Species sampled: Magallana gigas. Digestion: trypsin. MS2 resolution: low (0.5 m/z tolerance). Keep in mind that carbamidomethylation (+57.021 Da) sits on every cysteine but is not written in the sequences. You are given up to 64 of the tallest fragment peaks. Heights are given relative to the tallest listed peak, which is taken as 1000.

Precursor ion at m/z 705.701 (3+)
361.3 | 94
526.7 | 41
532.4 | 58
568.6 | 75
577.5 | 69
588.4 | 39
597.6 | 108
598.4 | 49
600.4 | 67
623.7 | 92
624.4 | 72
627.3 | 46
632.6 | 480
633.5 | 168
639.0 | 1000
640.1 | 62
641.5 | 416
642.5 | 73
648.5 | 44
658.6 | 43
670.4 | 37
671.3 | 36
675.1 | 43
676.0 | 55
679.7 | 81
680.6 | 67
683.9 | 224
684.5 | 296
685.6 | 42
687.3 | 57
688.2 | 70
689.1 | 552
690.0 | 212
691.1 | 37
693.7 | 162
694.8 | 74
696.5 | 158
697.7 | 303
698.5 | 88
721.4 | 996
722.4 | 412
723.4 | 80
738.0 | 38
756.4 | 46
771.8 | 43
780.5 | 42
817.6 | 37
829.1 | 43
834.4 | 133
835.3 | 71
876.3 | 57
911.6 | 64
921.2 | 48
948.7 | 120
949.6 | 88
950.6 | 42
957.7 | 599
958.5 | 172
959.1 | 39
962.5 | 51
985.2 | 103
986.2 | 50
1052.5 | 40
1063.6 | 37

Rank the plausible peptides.
1. SNPQEFHVLTQIPTTFQK, 0.99

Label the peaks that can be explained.
y6(2+) = 361.3, y9(2+) = 532.4, b10(2+) = 577.5, y5 = 624.4, b11(2+) = 641.5, b12-H2O(2+) = 689.1, b12(2+) = 697.7, y6 = 721.4, y6 isotope = 722.4, y13(2+) = 780.5, y7 = 834.4, y7 isotope = 835.3, y16-H2O(2+) = 948.7, y16(2+) = 957.7, y8 = 962.5, b17(2+) = 985.2, b9 = 1052.5, y9 = 1063.6

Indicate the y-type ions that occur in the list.
y5, y6, y7, y8, y9, y13 and y16.